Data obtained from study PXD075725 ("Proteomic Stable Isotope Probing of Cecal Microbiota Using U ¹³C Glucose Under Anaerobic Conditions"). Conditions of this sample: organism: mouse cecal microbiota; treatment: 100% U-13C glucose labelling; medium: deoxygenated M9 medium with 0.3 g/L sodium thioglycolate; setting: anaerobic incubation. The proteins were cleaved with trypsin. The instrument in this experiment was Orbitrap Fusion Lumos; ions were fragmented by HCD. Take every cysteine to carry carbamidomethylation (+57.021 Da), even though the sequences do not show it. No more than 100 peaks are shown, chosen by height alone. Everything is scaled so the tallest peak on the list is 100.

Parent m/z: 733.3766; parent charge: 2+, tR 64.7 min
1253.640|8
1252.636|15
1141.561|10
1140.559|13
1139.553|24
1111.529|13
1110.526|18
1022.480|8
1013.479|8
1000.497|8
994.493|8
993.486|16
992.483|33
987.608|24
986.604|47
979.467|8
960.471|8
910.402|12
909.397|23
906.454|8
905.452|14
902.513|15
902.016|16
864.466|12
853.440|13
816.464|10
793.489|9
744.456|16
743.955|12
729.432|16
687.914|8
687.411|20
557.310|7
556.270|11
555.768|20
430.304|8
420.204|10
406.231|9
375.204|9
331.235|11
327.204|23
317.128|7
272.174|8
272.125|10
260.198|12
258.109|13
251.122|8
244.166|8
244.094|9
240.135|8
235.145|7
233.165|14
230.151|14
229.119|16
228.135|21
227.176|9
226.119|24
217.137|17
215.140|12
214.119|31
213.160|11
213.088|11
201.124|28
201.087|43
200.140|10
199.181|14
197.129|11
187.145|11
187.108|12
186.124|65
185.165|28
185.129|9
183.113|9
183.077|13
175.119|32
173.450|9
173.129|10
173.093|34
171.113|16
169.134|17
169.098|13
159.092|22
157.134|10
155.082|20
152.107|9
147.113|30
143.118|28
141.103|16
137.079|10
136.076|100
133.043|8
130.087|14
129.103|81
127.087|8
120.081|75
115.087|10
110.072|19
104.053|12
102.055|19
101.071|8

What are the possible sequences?
* NVLFSGSIIDNMR [99%]

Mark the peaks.
104.053: Imm-M | 120.081: Imm-F | 175.119: y1 | 186.124: a2 | 214.119: b2 | 327.204: b3 | 420.204: y3 | 905.452: y8 | 906.454: y8 13C | 992.483: y9 | 993.486: y9 13C | 994.493: y9 13C2 | 1139.553: y10 | 1140.559: y10 13C | 1141.561: y10 13C2 | 1252.636: y11 | 1253.640: y11 13C

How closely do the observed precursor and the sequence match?
From the calculated m/z, 733.3770, an error of -0.6 ppm follows.

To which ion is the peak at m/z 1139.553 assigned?
That peak, m/z 1139.553, is y10: the last 10 residues (FSGSIIDNMR), charge 1+.

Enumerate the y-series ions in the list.
y1, y3, y8, y9, y10 and y11.